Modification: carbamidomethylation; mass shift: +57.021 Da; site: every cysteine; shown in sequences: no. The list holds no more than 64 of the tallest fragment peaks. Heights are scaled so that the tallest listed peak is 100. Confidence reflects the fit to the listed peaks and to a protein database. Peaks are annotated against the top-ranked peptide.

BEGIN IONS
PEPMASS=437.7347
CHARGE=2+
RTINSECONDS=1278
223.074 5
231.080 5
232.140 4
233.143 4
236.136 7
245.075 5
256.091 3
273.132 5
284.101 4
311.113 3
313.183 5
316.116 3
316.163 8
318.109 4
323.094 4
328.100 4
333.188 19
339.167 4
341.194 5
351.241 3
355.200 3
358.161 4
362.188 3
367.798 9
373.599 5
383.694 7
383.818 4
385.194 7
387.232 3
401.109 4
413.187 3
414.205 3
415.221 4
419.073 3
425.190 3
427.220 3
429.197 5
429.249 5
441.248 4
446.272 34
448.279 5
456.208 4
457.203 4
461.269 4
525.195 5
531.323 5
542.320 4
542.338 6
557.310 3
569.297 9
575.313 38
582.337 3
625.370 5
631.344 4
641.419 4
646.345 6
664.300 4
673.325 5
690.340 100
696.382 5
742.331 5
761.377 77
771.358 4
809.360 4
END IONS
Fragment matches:
232.140	y2
333.188	y3
446.272	y4
575.313	y5
690.340	y6
761.377	y7
429.197	b4
316.163	y3-NH3
429.249	y4-NH3
245.075	internal DE
316.116	internal ADE
358.161	internal DEI
Likeliest peptide: LADEITGR - very high, 99%
Modified residues: none
Elemental formula: C36H63N11O14
Intensity explained: 57%
Backbone bonds with an ion: 6 of 7
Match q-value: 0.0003
Taxon: Caulobacter vibrioides
Order taken from the database: G7-R8

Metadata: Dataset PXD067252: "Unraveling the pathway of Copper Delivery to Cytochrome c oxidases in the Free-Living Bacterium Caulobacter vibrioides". Origin (species): Caulobacter vibrioides NA1000. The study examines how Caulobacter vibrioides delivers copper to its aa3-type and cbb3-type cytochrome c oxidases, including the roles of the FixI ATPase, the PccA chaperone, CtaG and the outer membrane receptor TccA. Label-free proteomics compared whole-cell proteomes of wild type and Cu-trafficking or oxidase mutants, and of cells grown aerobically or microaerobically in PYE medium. Sample conditions: strain: NA1000; material: whole cells. The sample was digested using trypsin. Mass spectrometer: timsTOF Pro.